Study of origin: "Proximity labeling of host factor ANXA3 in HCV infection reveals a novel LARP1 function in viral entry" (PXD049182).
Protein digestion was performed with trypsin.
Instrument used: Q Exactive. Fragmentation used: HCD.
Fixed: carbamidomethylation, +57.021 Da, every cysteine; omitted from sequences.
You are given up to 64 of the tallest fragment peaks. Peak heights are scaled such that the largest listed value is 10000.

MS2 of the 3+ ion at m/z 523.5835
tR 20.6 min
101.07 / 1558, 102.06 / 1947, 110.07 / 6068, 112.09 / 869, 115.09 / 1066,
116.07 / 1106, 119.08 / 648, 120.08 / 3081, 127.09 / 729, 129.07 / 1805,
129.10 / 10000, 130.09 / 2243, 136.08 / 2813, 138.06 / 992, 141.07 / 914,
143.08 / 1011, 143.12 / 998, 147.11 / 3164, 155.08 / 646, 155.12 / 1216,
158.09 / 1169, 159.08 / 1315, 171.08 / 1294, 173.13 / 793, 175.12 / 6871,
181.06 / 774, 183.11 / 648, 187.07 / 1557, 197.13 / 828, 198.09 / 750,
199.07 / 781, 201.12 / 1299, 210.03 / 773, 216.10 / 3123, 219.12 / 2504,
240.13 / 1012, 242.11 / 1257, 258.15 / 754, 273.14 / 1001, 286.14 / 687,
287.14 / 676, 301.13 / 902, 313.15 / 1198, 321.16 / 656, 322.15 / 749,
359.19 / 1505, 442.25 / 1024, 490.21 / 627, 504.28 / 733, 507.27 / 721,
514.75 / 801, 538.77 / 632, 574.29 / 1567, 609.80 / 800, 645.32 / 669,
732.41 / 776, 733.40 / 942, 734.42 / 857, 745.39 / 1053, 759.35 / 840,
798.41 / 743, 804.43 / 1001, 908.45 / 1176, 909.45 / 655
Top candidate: TNAAAM(+15.99)NM(+15.99)GRPFQK, 90%
PTMs: oxidation on M6 and oxidation on M8
Precursor error: +3.3 ppm
Matched intensity: 30%
Cleavages seen: 4 of 13
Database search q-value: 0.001
From protein: La-related protein 4 (LARP4, Q71RC2)
Protein positions: 359-372
Neutral mass: 1567.729 Da
Peak labels: 101.07: immonium Q | 112.09: immonium R-NH3 | 120.08: immonium F | 129.10: y1-H2O | 130.09: y1-NH3 | 147.11: y1 | 198.09: b2-H2O | 199.07: b2-NH3 | 216.10: b2 | 258.15: y2-NH3 | 287.14: b3 | 732.41: y6